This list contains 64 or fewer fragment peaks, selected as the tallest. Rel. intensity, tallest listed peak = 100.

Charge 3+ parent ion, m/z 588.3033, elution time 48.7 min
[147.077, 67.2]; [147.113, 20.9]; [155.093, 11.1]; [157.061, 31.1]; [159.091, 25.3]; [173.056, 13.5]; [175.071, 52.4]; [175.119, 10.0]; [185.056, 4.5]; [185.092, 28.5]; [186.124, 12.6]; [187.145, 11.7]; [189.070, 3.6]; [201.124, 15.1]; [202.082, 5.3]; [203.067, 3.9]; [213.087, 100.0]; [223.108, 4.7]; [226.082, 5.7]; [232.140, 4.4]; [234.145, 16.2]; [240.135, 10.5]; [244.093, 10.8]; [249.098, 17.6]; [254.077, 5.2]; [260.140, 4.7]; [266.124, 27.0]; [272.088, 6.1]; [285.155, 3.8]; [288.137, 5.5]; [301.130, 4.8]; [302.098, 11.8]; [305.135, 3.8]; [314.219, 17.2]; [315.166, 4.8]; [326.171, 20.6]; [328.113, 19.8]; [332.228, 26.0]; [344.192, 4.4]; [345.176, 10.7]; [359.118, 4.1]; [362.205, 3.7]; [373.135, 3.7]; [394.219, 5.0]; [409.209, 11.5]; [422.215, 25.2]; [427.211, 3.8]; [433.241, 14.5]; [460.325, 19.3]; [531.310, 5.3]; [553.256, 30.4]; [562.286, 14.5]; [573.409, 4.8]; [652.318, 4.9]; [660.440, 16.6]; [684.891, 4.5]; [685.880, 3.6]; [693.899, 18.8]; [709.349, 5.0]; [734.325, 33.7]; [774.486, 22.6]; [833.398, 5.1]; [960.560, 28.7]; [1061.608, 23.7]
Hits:
* SSSDPDLTWNSLKGKK (0.99)
Modifications: none
Molecular formula: C76H123N21O27
Theoretical neutral mass: 1761.8897 Da
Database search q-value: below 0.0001
Order not fixed by the main ion series: S3-D4, P5-L7, G14-K15
Fragment assignments: 147.077 a2 | 147.113 y1 | 157.061 b2-18 | 159.091 imm W | 175.071 b2 | 244.093 b3-18 | 314.219 y3-18 | 315.166 int NSL | 326.171 int PDL | 328.113 int DPD | 332.228 y3 | 359.118 b4-18 | 460.325 y4 | 531.310 y9(2+) | 573.409 y5 | 660.440 y6 | 684.891 y12-18(2+) | 693.899 y12(2+) | 774.486 y7 | 960.560 y8 | 1061.608 y9
Probable second peptide in the scan: HQGVMVGMGQKDSYVGDEAQSK, charge 4, m/z 588.52; its peaks: 234.145 y2 | 266.124 b2 | 362.205 y3 | 422.215 b4 | 433.241 y4 | 553.256 b5 | 562.286 y5 | 709.349 b7 | 833.398 y8

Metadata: The sample is from Equus caballus. The digest was prepared with trypsin. MS2 fragmentation method: HCD.